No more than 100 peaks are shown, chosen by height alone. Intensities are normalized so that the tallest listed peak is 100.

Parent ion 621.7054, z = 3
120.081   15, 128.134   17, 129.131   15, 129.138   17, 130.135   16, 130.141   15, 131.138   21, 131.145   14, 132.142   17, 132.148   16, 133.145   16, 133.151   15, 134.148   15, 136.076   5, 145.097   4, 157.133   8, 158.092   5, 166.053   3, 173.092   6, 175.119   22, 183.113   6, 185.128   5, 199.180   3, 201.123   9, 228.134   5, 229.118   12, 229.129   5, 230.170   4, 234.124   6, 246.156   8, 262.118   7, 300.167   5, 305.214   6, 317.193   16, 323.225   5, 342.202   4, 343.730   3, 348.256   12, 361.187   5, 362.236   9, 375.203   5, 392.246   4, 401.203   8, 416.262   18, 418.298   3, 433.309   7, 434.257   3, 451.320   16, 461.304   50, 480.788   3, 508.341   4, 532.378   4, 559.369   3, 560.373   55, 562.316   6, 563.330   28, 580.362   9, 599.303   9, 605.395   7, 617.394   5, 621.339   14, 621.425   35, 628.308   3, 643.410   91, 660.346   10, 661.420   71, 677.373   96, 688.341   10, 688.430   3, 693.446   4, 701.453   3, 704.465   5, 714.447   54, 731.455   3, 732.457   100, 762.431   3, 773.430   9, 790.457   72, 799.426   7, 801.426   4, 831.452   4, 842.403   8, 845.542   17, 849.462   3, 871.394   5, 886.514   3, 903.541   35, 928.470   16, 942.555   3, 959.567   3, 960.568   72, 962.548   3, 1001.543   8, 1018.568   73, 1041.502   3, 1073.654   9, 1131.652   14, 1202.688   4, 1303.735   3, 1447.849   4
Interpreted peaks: 175.12 -> y1 +R | 246.16 -> y2 +A | 317.19 -> y3 +A | 416.26 -> y4 +V | 563.33 -> y5 +F | 677.37 -> y6 +N | 790.46 -> y7 +L | 903.54 -> y8 +L | 1018.57 -> y9 +D | 1131.65 -> y10 +I | 1202.69 -> y11 +A | 1303.74 -> y12 +T | 362.24 -> b1 +[TMTpro]-G | 461.30 -> b2 +V | 560.37 -> b3 +V | 661.42 -> b4 +T | 732.46 -> b5 +A | 845.54 -> b6 +I | 960.57 -> b7 +D | 1073.65 -> b8 +L | 1447.85 -> b11 +LNF | 158.09 -> y1-NH3 | 229.13 -> y2-NH3 | 300.17 -> y3-NH3 | 660.35 -> y6-NH3 | 773.43 -> y7-NH3 | 886.51 -> y8-NH3 | 1001.54 -> y9-NH3 | 643.41 -> b4-H2O | 714.45 -> b5-H2O | 942.56 -> b7-H2O | 433.31 -> a2 | 532.38 -> a3 | 704.47 -> a5 | 145.10 -> internal TA-CO | 157.13 -> internal AI-CO | 173.09 -> internal TA | 183.11 -> internal VT-H2O | 185.13 -> internal AI | 201.12 -> internal VT | 228.13 -> internal LN | 229.12 -> internal ID | 234.12 -> internal NF-CO | 262.12 -> internal NF | 342.20 -> internal IDL | 361.19 -> internal NFV | 375.20 -> internal LNF | 401.20 -> internal TAID | 120.08 -> imm(F) | 305.21 -> whole tag | 128.13 -> reporter | 129.13 -> reporter | 129.14 -> reporter | 130.14 -> reporter | 130.14 -> reporter | 131.14 -> reporter | 131.15 -> reporter | 132.14 -> reporter | 132.15 -> reporter | 133.15 -> reporter | 133.15 -> reporter | 134.15 -> reporter
Putative peptide: [TMTpro]-GVVTAIDLLNFVAAR, very high
Error: -0.3 ppm; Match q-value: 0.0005; Protein: Cystathionine beta-synthase (Cbs, P32232); Protein positions: 542-556; Precursor neutral mass: 1862.094 Da; Termini: one end was not made by the enzyme

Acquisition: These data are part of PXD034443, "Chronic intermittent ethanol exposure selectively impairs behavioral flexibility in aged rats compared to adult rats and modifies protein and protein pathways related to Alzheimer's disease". Organism: Rattus norvegicus. Young adult (8 weeks) and aged (70 weeks) rats received ethanol or water by gavage every other day ten times, then were tested for spatial memory and behavioral flexibility. Hippocampal proteomes and phosphoproteomes were compared between ethanol- and water-treated rats within each age group using TMTpro multiplexing, with one plex per age group fractionated into many runs. Experimental condition: material: hippocampus; time: aged (70 weeks old at start); tmt mix: ethanol gavage and water gavage rats; fraction: 1. Proteins were subjected to digestion with trypsin. The data come from Q Exactive HF.